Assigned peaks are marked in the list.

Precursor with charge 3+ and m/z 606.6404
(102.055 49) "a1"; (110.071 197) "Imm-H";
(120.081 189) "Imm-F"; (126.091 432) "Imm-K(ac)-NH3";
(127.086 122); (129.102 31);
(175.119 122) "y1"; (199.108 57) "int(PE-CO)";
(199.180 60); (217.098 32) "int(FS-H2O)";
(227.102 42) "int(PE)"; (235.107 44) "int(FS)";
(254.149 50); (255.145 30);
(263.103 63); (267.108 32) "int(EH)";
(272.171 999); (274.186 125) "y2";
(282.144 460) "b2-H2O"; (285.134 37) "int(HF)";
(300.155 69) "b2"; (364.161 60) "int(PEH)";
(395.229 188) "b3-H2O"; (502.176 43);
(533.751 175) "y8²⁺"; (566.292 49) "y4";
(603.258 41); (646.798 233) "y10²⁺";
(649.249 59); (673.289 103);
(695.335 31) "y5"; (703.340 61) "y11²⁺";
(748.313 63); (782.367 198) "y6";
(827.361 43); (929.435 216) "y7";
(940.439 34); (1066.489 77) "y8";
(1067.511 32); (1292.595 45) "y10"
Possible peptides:
1. EK(ac)LLPEHFSEYEVR 99%
Modified residues: acetylation on K2
Calculated mass: 1816.8996 Da
Precursor mass error: -0.1 ppm
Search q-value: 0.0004
Source protein: SRPBCC family protein (SCO6482, Q9ZBJ2)
Residues: 31-44
Taxon: Streptomyces coelicolor
Order not shown by the fragments: E1-K2, P5-E6, Y11-E12

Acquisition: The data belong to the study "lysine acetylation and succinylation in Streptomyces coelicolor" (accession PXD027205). Species sampled: Streptomyces coelicolor. The study maps lysine acetylation and succinylation in Streptomyces coelicolor and tests how deleting the sirtuin-type deacylases CobB1 and CobB2 changes them. Wild type was profiled for the acetylome, and wild type, ∆SccobB1 and ∆SccobB2 were quantified in three biological replicates after antibody enrichment of acetylated or succinylated peptides. The proteins had been digested by trypsin. The instrument in this experiment was Q Exactive HF-X; ions were fragmented by HCD.